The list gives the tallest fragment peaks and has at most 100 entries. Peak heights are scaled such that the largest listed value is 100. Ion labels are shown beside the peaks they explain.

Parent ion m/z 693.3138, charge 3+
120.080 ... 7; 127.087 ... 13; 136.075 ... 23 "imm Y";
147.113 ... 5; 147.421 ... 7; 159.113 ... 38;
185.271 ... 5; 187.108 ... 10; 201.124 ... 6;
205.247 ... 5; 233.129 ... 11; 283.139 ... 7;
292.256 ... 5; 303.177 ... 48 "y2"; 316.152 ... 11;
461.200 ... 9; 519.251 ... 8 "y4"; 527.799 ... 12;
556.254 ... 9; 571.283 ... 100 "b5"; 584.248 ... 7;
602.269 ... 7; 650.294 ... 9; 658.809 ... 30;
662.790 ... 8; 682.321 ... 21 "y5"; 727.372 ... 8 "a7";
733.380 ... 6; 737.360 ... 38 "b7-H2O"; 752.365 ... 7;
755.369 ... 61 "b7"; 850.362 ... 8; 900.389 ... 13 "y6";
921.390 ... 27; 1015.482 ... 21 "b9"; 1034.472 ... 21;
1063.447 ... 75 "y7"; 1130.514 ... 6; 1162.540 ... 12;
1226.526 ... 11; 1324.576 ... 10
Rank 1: REGIDPSPYYW[+31.9898]YTDQR
Confidence in the match: 90%
Calculated mass: 2076.9177 Da
Precursor error: +0.9 ppm

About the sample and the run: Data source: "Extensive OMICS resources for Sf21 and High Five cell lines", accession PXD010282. Organisms in this study: Spodoptera frugiperda and Trichoplusia ni. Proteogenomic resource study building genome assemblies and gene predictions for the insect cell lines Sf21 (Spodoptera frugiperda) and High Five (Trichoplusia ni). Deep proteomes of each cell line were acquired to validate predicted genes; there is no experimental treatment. Sample details: strain: High Five; material: cells; extract: tryptic peptides, high pH reversed-phase prefractionated; method: MaxQuant Andromeda peak list, HCD FTMS. Protease: trypsin. The software merged each recognised isotope cluster into one peak at charge 1.